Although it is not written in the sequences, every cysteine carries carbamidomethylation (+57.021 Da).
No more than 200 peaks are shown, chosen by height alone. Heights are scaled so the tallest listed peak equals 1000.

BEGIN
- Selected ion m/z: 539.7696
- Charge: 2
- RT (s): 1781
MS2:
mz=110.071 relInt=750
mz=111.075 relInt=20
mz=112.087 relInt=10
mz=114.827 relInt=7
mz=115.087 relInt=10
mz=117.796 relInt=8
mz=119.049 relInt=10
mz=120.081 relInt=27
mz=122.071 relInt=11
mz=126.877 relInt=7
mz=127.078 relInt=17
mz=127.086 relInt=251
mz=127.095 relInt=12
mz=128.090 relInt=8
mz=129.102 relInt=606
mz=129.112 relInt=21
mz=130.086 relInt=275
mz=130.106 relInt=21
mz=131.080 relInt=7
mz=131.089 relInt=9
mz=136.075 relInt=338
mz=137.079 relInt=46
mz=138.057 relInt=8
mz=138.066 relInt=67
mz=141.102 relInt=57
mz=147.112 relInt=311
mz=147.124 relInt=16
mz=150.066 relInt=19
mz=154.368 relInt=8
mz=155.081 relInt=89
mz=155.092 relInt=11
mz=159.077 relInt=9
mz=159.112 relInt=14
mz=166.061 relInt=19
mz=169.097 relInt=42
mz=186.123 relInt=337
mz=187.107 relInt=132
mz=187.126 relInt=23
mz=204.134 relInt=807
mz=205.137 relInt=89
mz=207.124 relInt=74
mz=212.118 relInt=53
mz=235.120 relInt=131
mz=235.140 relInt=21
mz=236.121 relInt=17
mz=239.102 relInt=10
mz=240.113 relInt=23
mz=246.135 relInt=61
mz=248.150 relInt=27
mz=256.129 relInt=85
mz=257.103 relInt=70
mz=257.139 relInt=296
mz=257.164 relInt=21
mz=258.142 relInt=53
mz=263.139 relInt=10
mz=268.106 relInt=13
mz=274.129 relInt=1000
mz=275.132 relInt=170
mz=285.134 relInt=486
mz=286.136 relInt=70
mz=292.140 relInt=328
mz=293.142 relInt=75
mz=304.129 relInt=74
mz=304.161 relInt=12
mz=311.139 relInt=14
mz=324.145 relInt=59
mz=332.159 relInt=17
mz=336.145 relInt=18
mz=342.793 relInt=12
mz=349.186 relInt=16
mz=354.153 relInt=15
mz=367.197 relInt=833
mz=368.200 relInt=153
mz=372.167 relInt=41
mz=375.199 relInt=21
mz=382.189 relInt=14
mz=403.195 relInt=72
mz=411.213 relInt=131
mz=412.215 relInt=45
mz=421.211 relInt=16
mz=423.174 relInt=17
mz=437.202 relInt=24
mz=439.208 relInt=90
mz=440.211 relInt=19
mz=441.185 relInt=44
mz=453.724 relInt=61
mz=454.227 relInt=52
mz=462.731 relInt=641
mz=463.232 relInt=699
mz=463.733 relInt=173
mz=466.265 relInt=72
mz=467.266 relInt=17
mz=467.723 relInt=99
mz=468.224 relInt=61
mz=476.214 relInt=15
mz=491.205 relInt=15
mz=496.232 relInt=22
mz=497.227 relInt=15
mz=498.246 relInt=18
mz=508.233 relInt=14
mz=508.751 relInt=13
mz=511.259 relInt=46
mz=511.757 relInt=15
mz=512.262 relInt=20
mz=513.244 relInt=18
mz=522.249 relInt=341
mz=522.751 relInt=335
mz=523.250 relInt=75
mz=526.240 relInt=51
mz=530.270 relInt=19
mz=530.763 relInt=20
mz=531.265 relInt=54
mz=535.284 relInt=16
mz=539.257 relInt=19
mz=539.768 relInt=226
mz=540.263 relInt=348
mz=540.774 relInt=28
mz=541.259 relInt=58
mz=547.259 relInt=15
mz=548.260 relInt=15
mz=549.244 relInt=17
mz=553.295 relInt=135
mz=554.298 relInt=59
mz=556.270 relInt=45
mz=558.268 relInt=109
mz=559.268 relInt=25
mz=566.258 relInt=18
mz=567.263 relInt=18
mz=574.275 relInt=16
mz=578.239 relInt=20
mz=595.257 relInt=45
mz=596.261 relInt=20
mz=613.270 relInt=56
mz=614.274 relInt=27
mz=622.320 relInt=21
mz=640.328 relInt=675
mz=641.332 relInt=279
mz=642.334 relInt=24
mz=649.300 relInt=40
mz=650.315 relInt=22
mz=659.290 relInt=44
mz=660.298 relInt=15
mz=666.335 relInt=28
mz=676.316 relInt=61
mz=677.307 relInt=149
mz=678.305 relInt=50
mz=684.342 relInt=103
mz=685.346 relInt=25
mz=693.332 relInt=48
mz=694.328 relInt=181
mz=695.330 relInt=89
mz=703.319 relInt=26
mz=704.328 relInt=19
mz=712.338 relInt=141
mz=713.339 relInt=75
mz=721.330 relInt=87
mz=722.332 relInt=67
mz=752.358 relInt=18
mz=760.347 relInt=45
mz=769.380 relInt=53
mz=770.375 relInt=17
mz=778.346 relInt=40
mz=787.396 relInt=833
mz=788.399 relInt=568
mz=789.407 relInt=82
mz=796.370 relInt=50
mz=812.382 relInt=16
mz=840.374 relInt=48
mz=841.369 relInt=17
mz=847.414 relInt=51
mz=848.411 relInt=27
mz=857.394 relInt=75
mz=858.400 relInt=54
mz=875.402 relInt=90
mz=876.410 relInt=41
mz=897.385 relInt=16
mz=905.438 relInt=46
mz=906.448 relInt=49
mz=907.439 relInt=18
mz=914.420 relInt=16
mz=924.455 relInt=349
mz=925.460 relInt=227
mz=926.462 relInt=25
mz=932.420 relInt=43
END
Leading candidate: GPHFSSVYGK 99%
Modifications: none; Chemical formula: C50H71N13O14; Intensity explained: 78%; Bond coverage: 9 of 9; Taxon: Homo sapiens
Marked peaks: imm. H 110.071, imm. H M+1 111.075, imm. F 120.081, a2+ 127.086, a2+ M+1 128.090, y1-H2O+ 129.102, y1-NH3+ 130.086, y1-H2O+ M+1 130.106, y1-NH3+ M+1 131.089, imm. Y 136.075, imm. Y M+1 137.079, y1+ 147.112, b2+ 155.081, y2-H2O+ 186.123, y2-NH3+ 187.107, y2-H2O+ M+1 187.126, y2+ 204.134, y2+ M+1 205.137, PH-CO internal 207.124, PH internal 235.120, PH internal M+1 236.121, HF-CO internal 257.139, HF-CO internal M+1 258.142, VY internal 263.139, b3-H2O+ 274.129, b3-H2O+ M+1 275.132, HF internal 285.134, HF internal M+1 286.136, b3+ 292.140, b3+ M+1 293.142, y3-H2O+ 349.186, HFS-H2O internal 354.153, y3+ 367.197, y3+ M+1 368.200, HFS internal 372.167, PHF internal 382.189, a4+ 411.213, a4+ M+1 412.215, SSVY internal 437.202, b4+ 439.208, b4+ M+1 440.211, y8-H2O++ 453.724, y8-H2O++ M+1 454.227, y8++ 462.731, y8++ M+1 463.232, y8++ M+2 463.733, y4+ 466.265, y4+ M+1 467.266, a5+ 498.246, b5-H2O+ 508.233, y9++ 511.259, y9++ M+1 511.757, b5+ 526.240, precursor-H2O++ 530.763, y5-H2O+ 535.284, precursor++ 539.768, y5+ 553.295, y5+ M+1 554.298, b6-H2O+ 595.257, b6-H2O+ M+1 596.261, b6+ 613.270, b6+ M+1 614.274, y6-H2O+ 622.320, y6+ 640.328, y6+ M+1 641.332, y6+ M+2 642.334, a7+ 684.342, a7+ M+1 685.346, b7-H2O+ 694.328, b7-H2O+ M+1 695.330, b7+ 712.338, b7+ M+1 713.339, y7-H2O+ 769.380, y7+ 787.396, y7+ M+1 788.399, y7+ M+2 789.407, b8-H2O+ 857.394, b8-H2O+ M+1 858.400, b8+ 875.402, b8+ M+1 876.410, y8-H2O+ 906.448, b9-H2O+ 914.420, y8+ 924.455, y8+ M+1 925.460, y8+ M+2 926.462, b9+ 932.420

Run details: Biological source: Homo sapiens. The protein sample was treated with trypsin for digestion. Dissociation method: HCD.